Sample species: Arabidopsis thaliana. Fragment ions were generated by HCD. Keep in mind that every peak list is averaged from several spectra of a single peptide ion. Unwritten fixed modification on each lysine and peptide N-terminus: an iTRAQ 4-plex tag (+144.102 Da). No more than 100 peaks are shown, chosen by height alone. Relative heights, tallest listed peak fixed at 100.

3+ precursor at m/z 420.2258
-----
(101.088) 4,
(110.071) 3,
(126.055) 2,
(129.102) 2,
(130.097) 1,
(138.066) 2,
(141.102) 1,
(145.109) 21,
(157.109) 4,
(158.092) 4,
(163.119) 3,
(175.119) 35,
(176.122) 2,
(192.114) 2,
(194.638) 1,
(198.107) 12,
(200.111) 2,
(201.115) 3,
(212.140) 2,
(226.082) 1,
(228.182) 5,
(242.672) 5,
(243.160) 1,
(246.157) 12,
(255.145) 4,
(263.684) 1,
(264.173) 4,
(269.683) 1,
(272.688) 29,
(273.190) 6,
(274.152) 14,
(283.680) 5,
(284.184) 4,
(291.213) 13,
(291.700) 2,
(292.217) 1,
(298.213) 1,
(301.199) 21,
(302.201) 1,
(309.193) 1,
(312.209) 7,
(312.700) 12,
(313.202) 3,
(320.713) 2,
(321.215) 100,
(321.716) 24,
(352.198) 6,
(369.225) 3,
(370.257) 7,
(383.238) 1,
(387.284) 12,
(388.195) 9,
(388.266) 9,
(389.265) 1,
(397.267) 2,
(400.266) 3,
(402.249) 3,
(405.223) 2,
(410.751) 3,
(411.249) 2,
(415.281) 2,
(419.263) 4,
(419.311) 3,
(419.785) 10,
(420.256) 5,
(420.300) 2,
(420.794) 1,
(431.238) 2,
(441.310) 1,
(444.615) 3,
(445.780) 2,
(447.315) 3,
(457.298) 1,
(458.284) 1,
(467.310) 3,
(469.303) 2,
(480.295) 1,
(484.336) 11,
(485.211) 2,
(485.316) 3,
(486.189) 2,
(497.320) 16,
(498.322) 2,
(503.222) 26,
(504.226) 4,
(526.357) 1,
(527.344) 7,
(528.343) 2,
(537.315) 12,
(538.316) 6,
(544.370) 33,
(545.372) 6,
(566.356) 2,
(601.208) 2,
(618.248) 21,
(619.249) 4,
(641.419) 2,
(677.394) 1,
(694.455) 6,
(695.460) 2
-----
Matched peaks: 175.119 = y1+; 447.315 = y2+; 544.370 = y3+; 272.688 = y3++; 641.419 = y4+; 321.215 = y4++; 274.152 = b1+; 388.195 = b2+; 503.222 = b3+; 618.248 = b4+; 157.109 = y1-H2O+; 158.092 = y1-NH3+; 526.357 = y3-H2O+; 527.344 = y3-NH3+; 264.173 = y3-NH3++; 312.700 = y4-NH3++; 485.211 = b3-H2O+; 246.157 = a1+; 370.257 = internal PK; 467.310 = internal PPK; 145.109 = cleaved tag; 176.122 = y1+ isotope; 273.190 = y3++ isotope; 313.202 = y4-NH3++ isotope; 321.716 = y4++ isotope; 504.226 = b3+ isotope; 528.343 = y3-NH3+ isotope; 545.372 = y3+ isotope; 619.249 = b4+ isotope
Match: ENDDPPKR (prob. 0.99)
Calculated monoisotopic mass: 1257.6557 Da | Share of listed intensity explained: 60% | Protein's organism: Arabidopsis thaliana | Order not shown by the fragments: none